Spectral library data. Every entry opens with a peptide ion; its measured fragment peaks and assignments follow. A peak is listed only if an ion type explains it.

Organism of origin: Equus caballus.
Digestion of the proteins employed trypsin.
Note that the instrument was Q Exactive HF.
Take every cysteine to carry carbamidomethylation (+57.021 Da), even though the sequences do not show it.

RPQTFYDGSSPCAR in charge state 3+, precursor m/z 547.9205
    (136.076,1000) "Imm-Y"
    (157.109,33) "y1-H2O"
    (158.093,55) "y1-NH3"
    (175.120,502) "y1"
    (246.156,28) "y2"
    (254.162,46) "b2"
    (279.098,26) "int. YD"
    (406.188,36) "y3"
    (483.267,48) "b4"
    (486.213,39) "y4-NH3"
    (503.240,273) "y4"
    (590.274,132) "y5"
    (602.342,117) "a5"
    (630.336,212) "b5"
    (734.324,115) "y7"
    (849.352,93) "y8"
Estimated confidence: 99%

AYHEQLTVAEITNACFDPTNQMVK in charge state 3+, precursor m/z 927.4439
    (130.087,160) "y1-NH3"
    (133.044,591) "Imm-C(cam)"
    (147.113,315) "y1"
    (246.181,67) "y2"
    (287.136,166) "int. TNA"
    (300.157,129) "int. VAE"
    (372.169,160) "b3"
    (377.224,103) "y3"
    (423.134,115) "int. CFD"
    (441.211,157) "int. PTNQ"
    (501.212,118) "b4"
    (505.280,111) "y4"
    (572.252,125) "int. PTNQM"
    (629.270,255) "b5"
    (671.319,153) "int. PTNQMV"
    (703.353,151) "y6-NH3"
    (742.353,274) "b6"
    (754.341,231) "y13-H2O²⁺"
    (800.404,116) "y7-NH3"
    (817.426,1000) "y7"
    (825.389,280) "b7-H2O"
    (843.402,276) "b7"
    (924.461,268) "b8-H2O"
    (932.455,261) "y8"
    (942.473,282) "b8"
    (1013.504,327) "b9"
    (1079.517,183) "y9"
    (1142.550,446) "b10"
    (1239.547,158) "y10"
    (1310.592,123) "y11"
Estimated confidence: 99%

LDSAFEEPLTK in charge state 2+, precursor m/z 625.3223
    (130.087,144) "y1-NH3"
    (131.082,28) "int. SA-CO"
    (147.113,199) "y1"
    (159.077,29) "int. SA"
    (175.072,88) "int. DS-CO"
    (183.149,99) "int. PL-CO"
    (185.056,111) "int. DS-H2O"
    (191.118,81) "int. AF-CO"
    (201.124,25) "a2"
    (203.067,99) "int. DS"
    (211.108,31) "b2-H2O"
    (211.145,115) "int. PL"
    (219.113,83) "int. AF"
    (229.119,239) "b2"
    (230.150,96) "y2-H2O"
    (248.161,400) "y2"
    (249.123,21) "int. FE-CO"
    (256.093,232) "int. DSA-H2O"
    (259.093,30) "int. EE"
    (274.104,172) "int. DSA"
    (277.119,114) "int. FE"
    (294.182,88) "int. PLT-H2O"
    (298.140,47) "b3-H2O"
    (312.193,200) "int. PLT"
    (316.150,42) "b3"
    (348.154,21) "int. AFE"
    (361.245,41) "y3"
    (406.162,32) "int. FEE"
    (421.172,41) "int. DSAF"
    (440.288,94) "y4-H2O"
    (458.298,1000) "y4"
    (477.197,23) "int. AFEE"
    (569.333,141) "y5-H2O"
    (587.341,178) "y5"
    (698.372,76) "y6-H2O"
    (716.384,296) "y6"
    (846.429,25) "y7-NH3"
    (863.453,401) "y7"
    (934.488,209) "y8"
    (1021.518,94) "y9"
    (1136.551,195) "y10"
Estimated confidence: 99%

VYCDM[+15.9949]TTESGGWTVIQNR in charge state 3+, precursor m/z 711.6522
    (133.044,160) "Imm-C(cam)"
    (136.076,914) "Imm-Y"
    (145.061,26) "int. SG"
    (158.093,92) "y1-NH3"
    (159.092,1000) "Imm-W"
    (173.129,289) "int. TV-CO"
    (175.120,236) "y1"
    (183.114,28) "int. TV-H2O"
    (185.092,31) "int. TT-H2O"
    (201.125,141) "int. TV"
    (202.083,26) "int. SGG"
    (203.103,23) "int. TT"
    (216.114,70) "int. GW-CO"
    (235.145,385) "a2"
    (242.150,55) "int. IQ"
    (244.109,76) "int. GW"
    (263.071,29) "int. DM[+15.9949]"
    (263.140,128) "b2"
    (272.136,100) "y2-NH3"
    (276.065,76) "int. CD"
    (289.163,139) "y2"
    (400.195,66) "y3-NH3"
    (417.221,302) "y3"
    (423.102,90) "int. CDM[+15.9949]"
    (423.168,26) "b3"
    (439.128,59) "int. YCD"
    (513.280,68) "y4-NH3"
    (524.149,37) "int. CDM[+15.9949]T"
    (530.306,851) "y4"
    (586.165,71) "int. YCDM[+15.9949]"
    (629.374,590) "y5"
    (685.233,31) "b5"
    (713.394,25) "y6-NH3"
    (730.423,904) "y6"
    (916.504,129) "y7"
    (973.518,72) "y8"
    (1030.543,146) "y9"
    (1099.558,23) "y10-H2O"
    (1117.575,78) "y10"
Estimated confidence: 99%